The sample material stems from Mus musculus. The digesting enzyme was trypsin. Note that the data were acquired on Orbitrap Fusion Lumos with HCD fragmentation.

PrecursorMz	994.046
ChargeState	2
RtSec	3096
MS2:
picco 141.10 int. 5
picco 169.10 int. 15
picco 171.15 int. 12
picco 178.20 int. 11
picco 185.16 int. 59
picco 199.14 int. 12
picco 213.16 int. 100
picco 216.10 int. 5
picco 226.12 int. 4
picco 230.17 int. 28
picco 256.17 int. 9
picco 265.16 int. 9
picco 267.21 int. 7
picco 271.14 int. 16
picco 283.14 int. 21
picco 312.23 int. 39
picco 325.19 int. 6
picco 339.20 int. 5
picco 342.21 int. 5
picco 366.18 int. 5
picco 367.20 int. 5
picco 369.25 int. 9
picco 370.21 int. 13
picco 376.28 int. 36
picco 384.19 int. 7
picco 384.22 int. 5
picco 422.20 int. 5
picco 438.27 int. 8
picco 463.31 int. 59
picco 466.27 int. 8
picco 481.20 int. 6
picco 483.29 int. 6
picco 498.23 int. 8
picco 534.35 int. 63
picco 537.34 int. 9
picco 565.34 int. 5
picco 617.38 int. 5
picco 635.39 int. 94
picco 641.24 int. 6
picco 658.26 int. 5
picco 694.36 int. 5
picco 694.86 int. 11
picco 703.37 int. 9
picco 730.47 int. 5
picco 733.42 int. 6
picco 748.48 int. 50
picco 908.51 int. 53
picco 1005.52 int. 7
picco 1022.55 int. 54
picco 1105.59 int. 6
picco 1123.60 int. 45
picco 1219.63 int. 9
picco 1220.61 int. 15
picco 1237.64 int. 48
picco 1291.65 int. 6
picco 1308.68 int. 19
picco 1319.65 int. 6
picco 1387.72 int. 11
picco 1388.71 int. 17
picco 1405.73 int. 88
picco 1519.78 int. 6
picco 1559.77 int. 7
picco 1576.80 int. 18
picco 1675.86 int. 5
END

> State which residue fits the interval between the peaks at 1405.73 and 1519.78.
They sit 114.05 apart, and that matches asparagine (N) (residue mass 114.04).

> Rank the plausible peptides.
VIVVGNPANTNC(+57.02)LTASK(+229.16) - high

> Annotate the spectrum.
mz,ion
141.10,internal PA-CO
169.10,internal PA
171.15,internal VV-CO
185.16,a2
199.14,internal VV
213.16,b2
216.10,internal NT
230.17,tag ion
256.17,internal VVG
271.14,internal VGN
283.14,internal NPA
312.23,b3
369.25,internal IVVG
370.21,internal VVGN
376.28,y1
384.19,internal PANT
463.31,y2
498.23,internal PANTN
534.35,y3
565.34,b6-NH3
617.38,y4-H2O
635.39,y4
658.26,internal PANTNC(+57.02)
694.36,y11-H2O²⁺
694.86,y11-NH3²⁺
703.37,y11²⁺
730.47,y5-H2O
733.42,b8-NH3
748.48,y5
908.51,y6
1005.52,y7-NH3
1022.55,y7
1105.59,y8-H2O
1123.60,y8
1219.63,y9-H2O
1220.61,y9-NH3
1237.64,y9
1291.65,y10-NH3
1308.68,y10
1387.72,y11-H2O
1388.71,y11-NH3
1405.73,y11
1519.78,y12
1559.77,y13-NH3
1576.80,y13
1675.86,y14